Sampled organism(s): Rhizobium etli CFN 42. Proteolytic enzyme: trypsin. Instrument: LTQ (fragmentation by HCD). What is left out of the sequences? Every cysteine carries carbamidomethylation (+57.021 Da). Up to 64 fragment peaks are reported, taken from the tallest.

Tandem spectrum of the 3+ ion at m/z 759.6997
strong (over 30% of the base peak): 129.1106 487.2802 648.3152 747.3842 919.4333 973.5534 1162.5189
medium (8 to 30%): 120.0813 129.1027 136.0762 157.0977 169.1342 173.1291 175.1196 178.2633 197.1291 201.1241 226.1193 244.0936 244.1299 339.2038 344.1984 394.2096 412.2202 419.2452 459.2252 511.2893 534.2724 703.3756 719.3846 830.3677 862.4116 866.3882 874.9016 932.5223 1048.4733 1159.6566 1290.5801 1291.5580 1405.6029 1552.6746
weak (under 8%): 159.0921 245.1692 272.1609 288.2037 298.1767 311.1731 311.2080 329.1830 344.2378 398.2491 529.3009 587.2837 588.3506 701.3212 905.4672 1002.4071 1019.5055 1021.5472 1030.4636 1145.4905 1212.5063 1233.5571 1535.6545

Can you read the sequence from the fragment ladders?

Given a precursor m/z of 759.6997 and a charge of 3+, the neutral mass equals 2276.077 Da.

y ladder, read from the C-terminal end, beginning with water plus a proton (19.018):
y1 175.1196: +156.1018 = R
y2 288.2037: +113.0841 = L/I
y3 419.2452: +131.0415 = M
y4 534.2724: +115.0272 = D
y5 648.3152: +114.0428 = N
y6 747.3842: +99.0690 = V
y7 862.4116: +115.0274 = D
y8 919.4333: +57.0217 = G
y9 1048.4733: +129.0400 = E
y10 1162.5189: +114.0456 = N
y11 1233.5571: +71.0382 = A
y12 1290.5801: +57.0230 = G
y13 1405.6029: +115.0228 = D
y14 1552.6746: +147.0717 = F
How far from the last y ion to MH+? 724.41 = an unread stretch

With a proton (1.007) as the starting point, the b ladder from the N-terminus reads:
b? 157.0977: +156.0904 = possibly R, or G + V
b? 244.1299: +87.0322 = S
b? 529.3009: +285.1710 = an unread stretch

Across the two ladders, b 529.3009 to the complement of y 1552.6746: 196.12 = possibly P + V

Partial sequence: <156.0904>S<285.1710><196.12>FDGANEGDVNDMLR. L = Leu or Ile.

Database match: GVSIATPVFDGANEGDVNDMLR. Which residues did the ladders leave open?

156.0904 Da is GV, whose residues add up to 156.090.
285.1710 Da is IAT, whose residues add up to 285.169.
196.12 Da is PV, whose residues add up to 196.121.
Total: 2276.074 Da calculated, 2276.077 Da from the precursor.

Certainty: 0.99
Fragment matches: y1 at 175.12, y2 at 288.20, y3 at 419.25, y4 at 534.27, y5 at 648.32, y6 at 747.38, y7 at 862.41, y8 at 919.43, y9 at 1048.47, y10 at 1162.52, y11 at 1233.56, y12 at 1290.58, y13 at 1405.60, y14 at 1552.67, y16^2+ at 874.90, b2 at 157.10, b3 at 244.13, b6 at 529.30, y9-H2O at 1030.46, y10-NH3 at 1145.49, y14-NH3 at 1535.65, y16-NH3^2+ at 866.39, b3-H2O at 226.12, b4-H2O at 339.20, b6-H2O at 511.29, a2 at 129.10, internal PV-CO at 169.13, internal SI-CO at 173.13, internal PV at 197.13, internal SI at 201.12, internal NE at 244.09, internal SIA at 272.16, internal TPV at 298.18, internal PVF at 344.20, internal PVFD at 459.23, internal PVFDGA at 587.28, immonium F at 120.08